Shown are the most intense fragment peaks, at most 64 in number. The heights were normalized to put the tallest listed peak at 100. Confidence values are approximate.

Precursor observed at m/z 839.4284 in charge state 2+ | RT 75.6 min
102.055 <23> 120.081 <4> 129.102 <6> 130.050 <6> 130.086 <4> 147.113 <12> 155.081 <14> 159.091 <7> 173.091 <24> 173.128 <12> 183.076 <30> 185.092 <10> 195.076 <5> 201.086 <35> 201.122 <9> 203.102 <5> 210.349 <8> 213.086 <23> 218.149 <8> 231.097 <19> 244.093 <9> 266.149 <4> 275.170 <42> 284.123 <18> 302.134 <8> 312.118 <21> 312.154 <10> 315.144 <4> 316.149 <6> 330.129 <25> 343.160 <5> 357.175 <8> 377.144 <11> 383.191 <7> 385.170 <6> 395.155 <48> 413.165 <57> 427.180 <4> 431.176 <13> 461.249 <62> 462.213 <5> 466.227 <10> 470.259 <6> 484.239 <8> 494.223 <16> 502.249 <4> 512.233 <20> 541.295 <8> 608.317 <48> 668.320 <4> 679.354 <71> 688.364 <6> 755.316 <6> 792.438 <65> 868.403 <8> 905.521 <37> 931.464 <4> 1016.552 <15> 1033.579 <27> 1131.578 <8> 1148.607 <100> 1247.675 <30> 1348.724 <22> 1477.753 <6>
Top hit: EAETVDQLLAFWGAK
Assignment confidence: 99%
Modified residues: none
Chemical formula: C77H116N18O24
Theoretical neutral mass: 1676.8410 Da
Cleavages seen: 13 of 14
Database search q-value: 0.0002
Source protein: Uncharacterized protein LOC116295159 (LOC116295159, A0A6P8HTM5)
Neutral mass: 1676.842 Da
Matched peaks:
1148.607 y10
679.354 y6
792.438 y7
461.249 y4
413.165 b4-H2O
608.317 y5
275.170 y3
905.521 y8
201.086 b2
183.076 b2-H2O
1247.675 y11
1033.579 y9
330.129 b3
173.091 a2
213.086 int ET-H2O
102.055 a1
1348.724 y12
312.118 b3-H2O
512.233 b5-H2O
231.097 int ET
1016.552 y9-NH3
431.176 b4
147.113 y1
244.093 int DQ
201.122 y2-NH3
357.175 int DQL
302.134 a3
218.149 y2
1131.578 y10-NH3
868.403 b8-H2O
159.091 Imm-W
1477.753 y13
129.102 y1-H2O
755.316 b7-H2O
470.259 int DQLL
316.149 int TVD
462.213 int AFWG
343.160 int VDQ
203.102 int ET-CO
130.086 y1-NH3
120.081 Imm-F
315.144 int WGA

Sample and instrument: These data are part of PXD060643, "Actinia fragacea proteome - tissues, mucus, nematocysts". The sample material stems from Actinia fragacea. Sample details: extract: SDT buffer protein extract, trypsin digest. Peptides were generated by digestion with trypsin. Data acquired on Q Exactive HF.